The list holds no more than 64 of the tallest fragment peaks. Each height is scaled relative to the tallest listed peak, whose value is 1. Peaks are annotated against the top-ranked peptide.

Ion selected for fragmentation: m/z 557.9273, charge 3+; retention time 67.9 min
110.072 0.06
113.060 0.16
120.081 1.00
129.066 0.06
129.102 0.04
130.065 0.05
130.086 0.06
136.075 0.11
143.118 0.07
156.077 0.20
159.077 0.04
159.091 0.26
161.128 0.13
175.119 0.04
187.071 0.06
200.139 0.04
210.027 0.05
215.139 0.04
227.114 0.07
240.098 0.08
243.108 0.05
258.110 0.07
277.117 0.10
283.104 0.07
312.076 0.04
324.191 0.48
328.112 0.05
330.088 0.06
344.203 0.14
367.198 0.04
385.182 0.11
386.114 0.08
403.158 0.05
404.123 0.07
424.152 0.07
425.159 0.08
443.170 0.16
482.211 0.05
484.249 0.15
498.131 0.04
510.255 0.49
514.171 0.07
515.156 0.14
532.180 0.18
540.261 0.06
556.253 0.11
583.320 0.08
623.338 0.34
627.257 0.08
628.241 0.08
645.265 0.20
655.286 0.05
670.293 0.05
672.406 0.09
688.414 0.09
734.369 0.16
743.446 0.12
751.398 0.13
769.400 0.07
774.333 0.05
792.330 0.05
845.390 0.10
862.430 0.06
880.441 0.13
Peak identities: -
Candidate sequences: unknown
Measured neutral mass: 1670.760 Da

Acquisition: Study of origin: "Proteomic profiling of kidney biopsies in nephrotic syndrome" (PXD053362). The analysed material came from Homo sapiens. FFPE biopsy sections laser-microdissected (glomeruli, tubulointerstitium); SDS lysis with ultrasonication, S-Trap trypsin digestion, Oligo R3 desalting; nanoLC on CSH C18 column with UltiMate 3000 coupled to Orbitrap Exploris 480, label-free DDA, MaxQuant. Sample details: material: laser-microdissected kidney biopsy tissue (FFPE); clinical group: idiopathic nephrotic syndrome. Protease used: trypsin. For these measurements the instrument was Orbitrap Exploris 480 and fragmentation was done by HCD.